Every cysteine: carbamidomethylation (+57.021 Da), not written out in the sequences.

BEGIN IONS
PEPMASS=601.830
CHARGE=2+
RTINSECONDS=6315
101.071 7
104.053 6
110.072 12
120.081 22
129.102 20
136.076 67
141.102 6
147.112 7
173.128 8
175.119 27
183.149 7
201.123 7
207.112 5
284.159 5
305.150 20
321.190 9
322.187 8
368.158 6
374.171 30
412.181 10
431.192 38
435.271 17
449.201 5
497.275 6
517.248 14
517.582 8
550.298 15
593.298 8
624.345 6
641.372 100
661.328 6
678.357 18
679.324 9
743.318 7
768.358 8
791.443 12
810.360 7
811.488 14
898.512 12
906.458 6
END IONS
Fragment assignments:
641.37	y6+
136.08	imm(Y)
431.19	b4-H2O+
374.17	b3-H2O+
175.12	y1+
305.15	b2+
898.51	y9+
321.19	y6++
101.07	imm(Q)
624.35	y6-NH3+
449.20	b4+
Candidate sequences:
  (+27.99)-LYSGLPAGIQR [85%]
Modifications: formylation on the N-terminus; Formula: C54H87N15O16; Share of listed intensity explained: 53%; Bonds covered: 4 of 10; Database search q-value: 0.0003; Protein: Mitochondrial brown fat uncoupling protein 1 (Ucp1, P12242); Residues: 74-84; Species: Mus musculus

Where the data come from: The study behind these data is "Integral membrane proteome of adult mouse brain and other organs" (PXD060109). The specimen is from Mus musculus. Digested with trypsin.